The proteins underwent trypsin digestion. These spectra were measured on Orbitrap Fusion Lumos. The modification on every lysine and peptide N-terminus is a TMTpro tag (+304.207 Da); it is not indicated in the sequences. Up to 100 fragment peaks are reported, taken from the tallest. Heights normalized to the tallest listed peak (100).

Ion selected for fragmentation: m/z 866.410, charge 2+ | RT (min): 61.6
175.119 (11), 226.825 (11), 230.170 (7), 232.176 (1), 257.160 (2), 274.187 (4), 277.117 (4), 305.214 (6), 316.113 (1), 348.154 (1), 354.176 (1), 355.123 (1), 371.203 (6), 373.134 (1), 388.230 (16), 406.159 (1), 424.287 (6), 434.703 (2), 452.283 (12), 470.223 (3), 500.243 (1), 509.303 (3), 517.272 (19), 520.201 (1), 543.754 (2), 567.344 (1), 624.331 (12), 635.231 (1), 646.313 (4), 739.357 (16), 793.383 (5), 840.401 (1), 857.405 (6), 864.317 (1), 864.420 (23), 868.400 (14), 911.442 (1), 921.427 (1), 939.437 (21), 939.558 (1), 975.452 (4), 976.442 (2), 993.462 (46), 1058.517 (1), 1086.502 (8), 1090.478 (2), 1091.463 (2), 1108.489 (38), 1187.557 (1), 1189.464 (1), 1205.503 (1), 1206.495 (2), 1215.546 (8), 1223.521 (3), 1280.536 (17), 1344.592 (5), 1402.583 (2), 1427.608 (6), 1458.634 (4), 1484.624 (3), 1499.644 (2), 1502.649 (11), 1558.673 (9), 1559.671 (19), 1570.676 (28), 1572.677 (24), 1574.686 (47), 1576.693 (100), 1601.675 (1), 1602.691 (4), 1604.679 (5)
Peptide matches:
1. FGDDEAFEENVR [almost certain, 99%]
Formula: C69[13C]7H111N17[15N]2O27
Share of listed intensity explained: 54%
Measured neutral mass: 1730.805 Da
Residues the ladder does not order: none
Identified fragments: 175.119 y_1, 257.160 y_2-NH3, 274.187 y_2, 277.117 int(FE), 305.214 intact tag, 316.113 int(DEA), 348.154 int(EAF), 355.123 int(EEN-H2O), 371.203 y_3-NH3, 373.134 int(EEN), 388.230 y_3, 406.159 int(FEE), 424.287 a_1, 452.283 b_1, 500.243 y_4-NH3, 509.303 b_2, 517.272 y_4, 520.201 int(FEEN), 624.331 b_3, 646.313 y_5, 739.357 b_4, 793.383 y_6, 840.401 a_5, 857.405 precursor-H2O^2, 864.420 y_7, 868.400 b_5, 911.442 a_6, 921.427 b_6-H2O, 939.437 b_6, 975.452 y_8-H2O, 976.442 y_8-NH3, 993.462 y_8, 1086.502 b_7, 1090.478 y_9-H2O, 1091.463 y_9-NH3, 1108.489 y_9, 1187.557 a_8, 1205.503 y_10-H2O, 1206.495 y_10-NH3, 1215.546 b_8, 1223.521 y_10, 1280.536 y_11, 1344.592 b_9, 1458.634 b_10